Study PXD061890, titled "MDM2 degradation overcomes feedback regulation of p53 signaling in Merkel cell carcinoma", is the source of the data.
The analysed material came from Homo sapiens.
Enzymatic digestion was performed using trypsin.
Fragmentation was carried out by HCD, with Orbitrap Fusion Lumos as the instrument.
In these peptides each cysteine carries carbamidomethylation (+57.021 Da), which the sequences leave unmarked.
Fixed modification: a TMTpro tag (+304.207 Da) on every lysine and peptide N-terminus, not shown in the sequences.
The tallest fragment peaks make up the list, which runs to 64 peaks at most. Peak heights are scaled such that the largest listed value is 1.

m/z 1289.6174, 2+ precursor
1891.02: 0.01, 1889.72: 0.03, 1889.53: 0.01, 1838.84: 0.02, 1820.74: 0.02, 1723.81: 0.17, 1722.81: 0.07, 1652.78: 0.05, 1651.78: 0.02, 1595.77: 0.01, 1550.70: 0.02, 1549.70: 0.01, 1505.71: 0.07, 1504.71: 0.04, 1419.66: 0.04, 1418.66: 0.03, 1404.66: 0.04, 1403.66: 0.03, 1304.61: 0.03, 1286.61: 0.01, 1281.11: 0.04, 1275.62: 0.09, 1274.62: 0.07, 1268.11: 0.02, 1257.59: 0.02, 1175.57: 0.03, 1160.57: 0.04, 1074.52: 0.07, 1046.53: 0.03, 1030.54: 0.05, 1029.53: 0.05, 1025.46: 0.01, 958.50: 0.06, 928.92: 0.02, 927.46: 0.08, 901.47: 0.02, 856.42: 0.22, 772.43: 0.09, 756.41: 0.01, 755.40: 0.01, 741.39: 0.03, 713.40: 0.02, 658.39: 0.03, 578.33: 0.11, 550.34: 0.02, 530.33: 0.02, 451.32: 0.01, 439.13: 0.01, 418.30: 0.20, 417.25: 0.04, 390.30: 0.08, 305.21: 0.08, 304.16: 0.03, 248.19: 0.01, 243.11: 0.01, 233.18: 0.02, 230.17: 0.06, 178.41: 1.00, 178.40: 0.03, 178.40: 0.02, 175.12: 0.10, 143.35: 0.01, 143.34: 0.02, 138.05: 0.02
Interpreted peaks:
175.12: y1
304.16: y2
417.25: y3
530.33: y4
658.39: y5
772.43: y6
901.47: y7
958.50: y8
1029.53: y9
1160.57: y10
1274.62: y11
1403.66: y12
1504.71: y13
1651.78: y14
1722.81: y15
418.30: b1
578.33: b2
741.39: b3
856.42: b4
927.46: b5
1074.52: b6
1175.57: b7
1304.61: b8
1418.66: b9
1549.70: b10
755.40: y6-17
1257.59: y11-17
1286.61: b8-18
390.30: a1
550.34: a2
713.40: a3
1046.53: a6
1281.11: precursor-17^2+
243.11: internal NQ
439.13: internal CYD
305.21: intact tag
1030.54: y9 13C
1275.62: y11 13C
1404.66: y12 13C
1419.66: b9 13C
1505.71: y13 13C
1550.70: b10 13C
Peptide call: LCYDAFTENMAGENQLLER, probability 99%
Modified residues: only the fixed ones; Formula: C104[13C]7H173N27[15N]2O37S2; Calculated monoisotopic mass: 2577.2164 Da; Intensity explained: 58%; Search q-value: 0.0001; Protein: DNA-dependent protein kinase catalytic subunit (PRKDC, P78527); Location: 1918-1936; Taxon: Homo sapiens; Observed mass: 2577.220 Da; Order not fixed by the main ion series: none